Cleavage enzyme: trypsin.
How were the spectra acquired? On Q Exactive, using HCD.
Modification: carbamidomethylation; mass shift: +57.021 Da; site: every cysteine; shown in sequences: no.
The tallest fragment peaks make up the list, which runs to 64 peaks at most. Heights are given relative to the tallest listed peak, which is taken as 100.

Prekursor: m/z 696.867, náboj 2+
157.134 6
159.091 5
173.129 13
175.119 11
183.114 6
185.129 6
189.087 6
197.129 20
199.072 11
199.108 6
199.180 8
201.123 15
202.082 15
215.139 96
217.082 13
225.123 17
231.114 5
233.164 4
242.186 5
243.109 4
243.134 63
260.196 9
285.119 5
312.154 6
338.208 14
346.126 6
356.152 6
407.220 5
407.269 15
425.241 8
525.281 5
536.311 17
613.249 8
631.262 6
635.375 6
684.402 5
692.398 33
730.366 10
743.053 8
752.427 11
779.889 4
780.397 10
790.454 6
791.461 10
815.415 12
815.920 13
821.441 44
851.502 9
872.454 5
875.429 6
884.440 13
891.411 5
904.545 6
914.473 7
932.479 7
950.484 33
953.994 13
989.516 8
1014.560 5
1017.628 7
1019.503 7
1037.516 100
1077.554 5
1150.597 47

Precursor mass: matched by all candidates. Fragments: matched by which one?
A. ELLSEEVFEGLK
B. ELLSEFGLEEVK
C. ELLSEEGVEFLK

ELLSEEGVEFLK, option C.

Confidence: confident, 99%
Ions assigned: 260.196 -> y2, 407.269 -> y3, 536.311 -> y4, 635.375 -> y5, 692.398 -> y6, 821.441 -> y7, 950.484 -> y8, 1037.516 -> y9, 1150.597 -> y10, 243.134 -> b2, 242.186 -> y2-H2O, 932.479 -> y8-H2O, 1019.503 -> y9-H2O, 225.123 -> b2-H2O, 338.208 -> b3-H2O, 425.241 -> b4-H2O, 215.139 -> a2, 173.129 -> int LS-CO, 183.114 -> int LS-H2O, 189.087 -> int SE-CO, 199.072 -> int SE-H2O, 201.123 -> int LS, 217.082 -> int SE, 346.126 -> int SEE
Looks chimeric with: LASFRPQNYYVSTLYLR/3 at m/z 697.70, with 175.119 -> y1, 185.129 -> b2, 752.427 -> y6, 851.502 -> y7, 1014.560 -> y8, 1077.554 -> b9